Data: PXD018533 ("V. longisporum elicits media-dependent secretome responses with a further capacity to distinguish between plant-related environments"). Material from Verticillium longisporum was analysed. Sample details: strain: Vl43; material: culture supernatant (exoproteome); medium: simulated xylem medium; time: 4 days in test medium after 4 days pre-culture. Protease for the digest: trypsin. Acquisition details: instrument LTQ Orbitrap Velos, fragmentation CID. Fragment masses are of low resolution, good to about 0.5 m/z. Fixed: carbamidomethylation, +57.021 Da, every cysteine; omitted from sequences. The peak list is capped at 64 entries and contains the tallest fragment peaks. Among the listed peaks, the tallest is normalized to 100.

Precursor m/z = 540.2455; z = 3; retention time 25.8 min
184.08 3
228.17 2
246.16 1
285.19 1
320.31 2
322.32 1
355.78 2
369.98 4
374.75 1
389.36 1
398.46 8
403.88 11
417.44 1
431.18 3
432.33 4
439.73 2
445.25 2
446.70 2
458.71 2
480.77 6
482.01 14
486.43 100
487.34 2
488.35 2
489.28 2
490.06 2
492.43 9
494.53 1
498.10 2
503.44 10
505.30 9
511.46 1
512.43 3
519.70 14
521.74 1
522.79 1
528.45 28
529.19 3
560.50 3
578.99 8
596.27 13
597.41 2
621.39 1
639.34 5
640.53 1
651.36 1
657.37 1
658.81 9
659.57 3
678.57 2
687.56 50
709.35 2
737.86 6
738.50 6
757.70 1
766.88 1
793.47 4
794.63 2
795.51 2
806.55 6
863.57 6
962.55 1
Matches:
- SGTGCGHVGPINCFR (99%)
Molecular formula: C66H103N23O21S2; Precursor error: +0.4 ppm; Intensity explained: 71%; Backbone bonds with an ion: 8 of 14; Measured neutral mass: 1617.715 Da; Cleavage: one end was not made by the enzyme
Fragment ions:
486.43 → y13-H2O³⁺
687.56 → y12²⁺
482.01 → y8²⁺ or y3
596.27 → y4
403.88 → y6²⁺
503.44 → b11-H2O²⁺
492.43 → y13³⁺
658.81 → y11²⁺
505.30 → y14-H2O³⁺
578.99 → y10²⁺
398.46 → b9-H2O²⁺
863.57 → y7
737.86 → y13²⁺
806.55 → y6
639.34 → b7-H2O
432.33 → y7²⁺
512.43 → b11²⁺
445.25 → b5-H2O
439.73 → y11³⁺
709.35 → y5
320.31 → b7-H2O²⁺
458.71 → y12³⁺
597.41 → y4 M+1
640.53 → b7-H2O M+1